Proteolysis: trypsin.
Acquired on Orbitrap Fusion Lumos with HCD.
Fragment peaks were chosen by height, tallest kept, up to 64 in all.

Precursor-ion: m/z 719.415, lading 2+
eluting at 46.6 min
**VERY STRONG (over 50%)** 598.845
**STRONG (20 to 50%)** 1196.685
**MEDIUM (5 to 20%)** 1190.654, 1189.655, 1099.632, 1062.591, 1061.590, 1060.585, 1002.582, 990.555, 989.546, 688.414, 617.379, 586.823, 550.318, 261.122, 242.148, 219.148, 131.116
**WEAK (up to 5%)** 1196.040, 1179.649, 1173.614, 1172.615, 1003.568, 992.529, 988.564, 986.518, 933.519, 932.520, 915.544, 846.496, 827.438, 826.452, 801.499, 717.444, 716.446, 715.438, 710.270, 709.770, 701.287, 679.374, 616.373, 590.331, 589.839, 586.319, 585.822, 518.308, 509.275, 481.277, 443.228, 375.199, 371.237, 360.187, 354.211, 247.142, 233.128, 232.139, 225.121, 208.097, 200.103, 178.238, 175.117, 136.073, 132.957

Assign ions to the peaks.
y1 +R = 175.12, y3 +PV = 371.24, y4 +F = 518.31, y5 +V = 617.38, y6 +A = 688.41, y7 +L = 801.50, y8 +N = 915.54, y9 +S = 1002.58, y10 +P = 1099.63, y10^2+ = 550.32, y11 +P = 1196.69, y11^2+ = 598.85, b2 +LQ = 242.15, y3-NH3 = 354.21, y11-NH3 = 1179.65, y11-H2O^2+ = 589.84, y11-NH3^2+ = 590.33, b2-NH3 = 225.12, internal VF-CO = 219.15, internal VF = 247.14, internal PPSNL = 509.28

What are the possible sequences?
LQPPSNLAVFPVR (confidence 99%)

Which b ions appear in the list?
b2.

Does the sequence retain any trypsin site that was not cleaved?
No missed cleavages.

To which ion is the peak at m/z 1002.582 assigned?
m/z 1002.582 is identified as y9, representing the last 9 residues (SNLAVFPVR), charge 1+.

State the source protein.
Uncharacterized protein (I4F81_005240, A0ACC3BXP8, Pyropia yezoensis), residues 148 to 160; the same sequence is also encoded elsewhere (other genes: 1).